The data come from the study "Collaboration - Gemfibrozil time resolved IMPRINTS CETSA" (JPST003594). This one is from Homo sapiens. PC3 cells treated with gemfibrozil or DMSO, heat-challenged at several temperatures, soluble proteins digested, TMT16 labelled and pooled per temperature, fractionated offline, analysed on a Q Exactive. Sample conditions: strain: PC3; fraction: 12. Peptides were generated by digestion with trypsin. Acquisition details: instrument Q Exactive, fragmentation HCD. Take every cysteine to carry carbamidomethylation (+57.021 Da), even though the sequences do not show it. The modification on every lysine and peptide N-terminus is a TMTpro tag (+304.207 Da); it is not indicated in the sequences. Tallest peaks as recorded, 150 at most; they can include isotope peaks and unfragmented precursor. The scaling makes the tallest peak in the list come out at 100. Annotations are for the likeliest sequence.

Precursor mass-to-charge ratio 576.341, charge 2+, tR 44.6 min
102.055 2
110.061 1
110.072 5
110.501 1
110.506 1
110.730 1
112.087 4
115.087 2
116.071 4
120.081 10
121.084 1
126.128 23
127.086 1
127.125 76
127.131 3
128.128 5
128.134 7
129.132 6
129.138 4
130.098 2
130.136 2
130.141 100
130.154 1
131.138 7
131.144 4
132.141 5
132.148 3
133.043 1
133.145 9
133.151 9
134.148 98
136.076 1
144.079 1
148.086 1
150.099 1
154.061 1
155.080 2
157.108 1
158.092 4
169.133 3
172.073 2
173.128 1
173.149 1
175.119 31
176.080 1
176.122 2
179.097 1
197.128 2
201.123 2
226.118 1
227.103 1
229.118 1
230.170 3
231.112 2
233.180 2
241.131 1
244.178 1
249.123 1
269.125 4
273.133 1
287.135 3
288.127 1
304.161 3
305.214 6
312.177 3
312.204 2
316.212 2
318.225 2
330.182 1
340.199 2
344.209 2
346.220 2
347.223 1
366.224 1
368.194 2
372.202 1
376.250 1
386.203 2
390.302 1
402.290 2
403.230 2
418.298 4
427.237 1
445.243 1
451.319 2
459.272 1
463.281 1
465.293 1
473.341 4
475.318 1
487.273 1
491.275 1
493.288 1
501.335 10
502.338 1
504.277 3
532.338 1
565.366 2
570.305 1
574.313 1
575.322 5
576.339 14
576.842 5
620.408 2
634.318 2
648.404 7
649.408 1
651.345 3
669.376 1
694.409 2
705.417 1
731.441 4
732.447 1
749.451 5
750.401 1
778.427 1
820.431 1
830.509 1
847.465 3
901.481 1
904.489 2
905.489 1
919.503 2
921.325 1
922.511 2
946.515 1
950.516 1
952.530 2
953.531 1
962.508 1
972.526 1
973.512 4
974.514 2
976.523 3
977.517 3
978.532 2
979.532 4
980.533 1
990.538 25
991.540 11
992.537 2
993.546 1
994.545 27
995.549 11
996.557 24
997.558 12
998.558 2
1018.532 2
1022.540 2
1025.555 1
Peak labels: immonium E at 102.055; immonium R-NH3 at 112.087; immonium F at 120.081; immonium F iso1 at 121.084; reporter at 126.128; reporter at 127.125; reporter at 127.131; reporter at 128.128; reporter at 128.134; reporter at 129.132; reporter at 129.138; reporter at 130.136; reporter at 130.141; reporter at 131.138; reporter at 131.144; reporter at 132.141; reporter at 132.148; reporter at 133.145; reporter at 133.151; reporter at 134.148; y(1)-H2O at 157.108; y(1)-NH3 at 158.092; y(1) at 175.119; y(1) iso1 at 176.122; y(2)-NH3 at 287.135; y(2) at 304.161; cleaved tag at 305.214; y(3)-NH3 at 386.203; y(3) at 403.230; a(2) at 473.341; b(2) at 501.335; b(2) iso1 at 502.338; y(4) at 504.277; precursor++ at 576.339; precursor++ iso1 at 576.842; a(3) at 620.408; y(5)-NH3 at 634.318; b(3) at 648.404; b(3) iso1 at 649.408; y(5) at 651.345; b(4)-H2O at 731.441; b(4)-H2O iso1 at 732.447; b(4) at 749.451; b(5)-H2O at 830.509
Top hit: PVFTVER
Confidence: near certain
Modified residues: only the fixed ones | Chemical formula: C47[13C]7H87N11[15N]2O14 | Bonds covered: 5 of 6 | Organism: Homo sapiens | Precursor neutral mass: 1150.667 Da | Residues whose order the peaks leave open: P1-V2